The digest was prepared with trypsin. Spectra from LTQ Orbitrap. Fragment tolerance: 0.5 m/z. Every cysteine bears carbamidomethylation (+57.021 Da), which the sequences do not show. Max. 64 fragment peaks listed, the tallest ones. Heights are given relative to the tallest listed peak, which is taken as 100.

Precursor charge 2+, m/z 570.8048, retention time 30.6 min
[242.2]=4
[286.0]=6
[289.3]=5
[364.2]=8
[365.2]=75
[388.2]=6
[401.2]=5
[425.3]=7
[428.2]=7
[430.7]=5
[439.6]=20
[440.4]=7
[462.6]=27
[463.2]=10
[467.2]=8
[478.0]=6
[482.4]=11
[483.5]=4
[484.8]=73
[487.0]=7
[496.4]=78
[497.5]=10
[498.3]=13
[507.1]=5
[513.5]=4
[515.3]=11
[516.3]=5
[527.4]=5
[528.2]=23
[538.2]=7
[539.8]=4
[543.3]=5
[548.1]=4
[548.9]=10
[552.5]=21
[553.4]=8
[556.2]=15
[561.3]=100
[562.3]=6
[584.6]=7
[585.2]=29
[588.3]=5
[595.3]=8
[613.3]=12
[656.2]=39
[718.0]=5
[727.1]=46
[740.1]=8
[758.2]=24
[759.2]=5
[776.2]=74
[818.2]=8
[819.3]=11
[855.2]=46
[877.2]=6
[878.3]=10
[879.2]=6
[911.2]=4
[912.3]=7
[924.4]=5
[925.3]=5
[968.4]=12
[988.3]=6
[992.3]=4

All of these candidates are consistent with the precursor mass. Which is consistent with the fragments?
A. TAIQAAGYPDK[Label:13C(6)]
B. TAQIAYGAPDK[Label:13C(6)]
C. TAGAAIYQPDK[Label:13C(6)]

Answer: A

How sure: 0.99
Interpreted peaks:
ion	m/z
b3	286.0
y7^2	364.2
y3	365.2
b5-18	467.2
y9^2	484.8
y4	528.2
b6-18	538.2
b6	556.2
y5	585.2
b7-18	595.3
b7	613.3
y6	656.2
y7	727.1
b8	776.2
y8	855.2
y9	968.4
b10	988.3